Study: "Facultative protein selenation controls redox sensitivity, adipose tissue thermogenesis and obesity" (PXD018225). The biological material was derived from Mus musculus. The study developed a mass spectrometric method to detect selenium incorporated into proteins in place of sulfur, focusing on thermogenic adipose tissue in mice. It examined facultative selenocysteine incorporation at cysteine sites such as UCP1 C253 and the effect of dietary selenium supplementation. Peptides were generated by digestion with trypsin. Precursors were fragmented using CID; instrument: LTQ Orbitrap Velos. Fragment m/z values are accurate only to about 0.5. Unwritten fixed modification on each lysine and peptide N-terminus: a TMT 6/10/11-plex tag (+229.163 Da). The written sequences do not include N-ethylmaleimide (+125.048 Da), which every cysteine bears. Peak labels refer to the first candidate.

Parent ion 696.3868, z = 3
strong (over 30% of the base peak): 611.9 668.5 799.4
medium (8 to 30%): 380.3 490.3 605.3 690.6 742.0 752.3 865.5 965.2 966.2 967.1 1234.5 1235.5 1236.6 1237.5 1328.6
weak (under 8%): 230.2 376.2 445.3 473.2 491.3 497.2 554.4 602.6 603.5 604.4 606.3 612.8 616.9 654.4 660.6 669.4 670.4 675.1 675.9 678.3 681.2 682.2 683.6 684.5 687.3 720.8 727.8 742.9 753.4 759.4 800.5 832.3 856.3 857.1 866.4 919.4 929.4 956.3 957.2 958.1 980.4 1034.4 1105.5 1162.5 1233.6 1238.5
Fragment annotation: 376.2: y1 +K | 490.3: y2 +N | 605.3: y3 +D | 752.3: y4 +F | 865.5: y5 +I | 980.4: y6 +D | 1328.6: y9 +FSN | 759.4: b3 +KGD | 380.3: b3²⁺ | 554.4: b6²⁺ +FSN | 611.9: b7²⁺ +D | 668.5: b8²⁺ +I | 742.0: b9²⁺ +F | 799.4: b10²⁺ +D | 473.2: y2-NH3 | 690.6: precursor-H2O³⁺ | 491.3: y2 13C | 606.3: y3 13C | 753.4: y4 13C | 866.4: y5 13C
ID: KGDFSNDIFDNK (confidence 0.99)
Modifications: only the fixed ones
Matched intensity: 60%
Bond coverage: 7 of 11
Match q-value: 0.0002
Source protein: Interferon-induced, double-stranded RNA-activated protein kinase (Eif2ak2, Q03963)
Protein's organism: Mus musculus
Measured neutral mass: 2086.139 Da
Order not shown by the fragments: K1-D3, F4-N6